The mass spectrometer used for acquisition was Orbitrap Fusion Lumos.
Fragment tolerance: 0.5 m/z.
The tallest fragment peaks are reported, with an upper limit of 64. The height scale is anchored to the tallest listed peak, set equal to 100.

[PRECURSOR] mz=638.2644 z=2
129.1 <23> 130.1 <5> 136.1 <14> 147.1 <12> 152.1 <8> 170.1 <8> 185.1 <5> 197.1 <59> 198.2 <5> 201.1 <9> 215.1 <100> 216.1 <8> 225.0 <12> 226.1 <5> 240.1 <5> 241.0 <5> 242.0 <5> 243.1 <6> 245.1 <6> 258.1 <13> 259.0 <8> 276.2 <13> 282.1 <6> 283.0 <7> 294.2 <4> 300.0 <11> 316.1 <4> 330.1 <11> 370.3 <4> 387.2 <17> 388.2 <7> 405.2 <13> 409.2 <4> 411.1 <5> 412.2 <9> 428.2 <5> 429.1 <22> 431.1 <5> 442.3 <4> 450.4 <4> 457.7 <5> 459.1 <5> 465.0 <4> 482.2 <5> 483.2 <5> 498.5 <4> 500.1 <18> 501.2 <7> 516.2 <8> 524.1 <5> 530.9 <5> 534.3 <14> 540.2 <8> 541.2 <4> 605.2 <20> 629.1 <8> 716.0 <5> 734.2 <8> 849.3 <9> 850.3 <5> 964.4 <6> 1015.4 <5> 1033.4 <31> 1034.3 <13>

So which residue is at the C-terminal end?
That is lysine (K).

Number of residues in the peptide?
Number of residues: 11.

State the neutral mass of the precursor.
1274.514 Da, from (m/z − 1.00728) × 2.

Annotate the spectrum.
y1 +K 147.1
y2 +E 276.2
y3 +E 405.2
y4 +E 534.3
y5 +A 605.2
y6 +E 734.2
y7 +D 849.3
y8 +D 964.4
b2 +(-18.01)-EI 225.0
y1-H2O 129.1
y2-H2O 258.1
y3-H2O 387.2
y4-H2O 516.2
b4-H2O 409.2
b5-H2O 524.1
a2 197.1
y7 M+1 850.3

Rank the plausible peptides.
(-18.01)-EISDDEAEEEK
Confidence: confident

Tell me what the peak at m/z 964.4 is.
mz=964.4; ion=y8; description=the last 8 residues (DDEAEEEK), charge 1+

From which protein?
Heat shock protein HSP 90-beta (Hsp90ab1, P11499), residues 224 to 234.